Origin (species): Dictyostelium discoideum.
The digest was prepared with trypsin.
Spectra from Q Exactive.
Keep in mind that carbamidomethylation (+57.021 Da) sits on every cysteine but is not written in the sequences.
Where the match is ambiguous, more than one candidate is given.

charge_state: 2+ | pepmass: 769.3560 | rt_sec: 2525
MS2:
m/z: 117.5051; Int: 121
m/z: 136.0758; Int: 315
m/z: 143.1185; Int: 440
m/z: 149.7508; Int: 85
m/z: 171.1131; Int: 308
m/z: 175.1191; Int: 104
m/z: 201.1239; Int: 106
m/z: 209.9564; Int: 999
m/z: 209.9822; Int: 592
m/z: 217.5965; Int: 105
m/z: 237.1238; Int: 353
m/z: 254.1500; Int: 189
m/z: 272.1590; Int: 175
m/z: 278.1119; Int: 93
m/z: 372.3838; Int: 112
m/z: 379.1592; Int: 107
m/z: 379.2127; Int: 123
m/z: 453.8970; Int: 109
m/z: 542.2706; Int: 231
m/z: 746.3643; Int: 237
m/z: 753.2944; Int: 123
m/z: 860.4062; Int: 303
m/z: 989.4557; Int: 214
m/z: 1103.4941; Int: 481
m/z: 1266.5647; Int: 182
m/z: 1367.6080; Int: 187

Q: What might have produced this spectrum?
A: AVTYNENGFYGFR, 0.99

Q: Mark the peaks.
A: 136.0758 -> imm(Y); 143.1185 -> a2; 171.1131 -> b2; 175.1191 -> y1; 201.1239 -> int VT; 254.1500 -> b3-H2O; 272.1590 -> b3; 278.1119 -> int YN; 379.1592 -> int TYN; 379.2127 -> y3; 542.2706 -> y4; 746.3643 -> y6; 860.4062 -> y7; 989.4557 -> y8; 1103.4941 -> y9; 1266.5647 -> y10; 1367.6080 -> y11

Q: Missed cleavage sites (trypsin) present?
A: Count: 0.

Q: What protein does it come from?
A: Uncharacterized protein (DDB_G0268870, Q55EJ2), residues 71 to 83.

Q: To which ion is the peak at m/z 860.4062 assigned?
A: The ion y7 accounts for m/z 860.4062: the last 7 residues (NGFYGFR), charge 1+.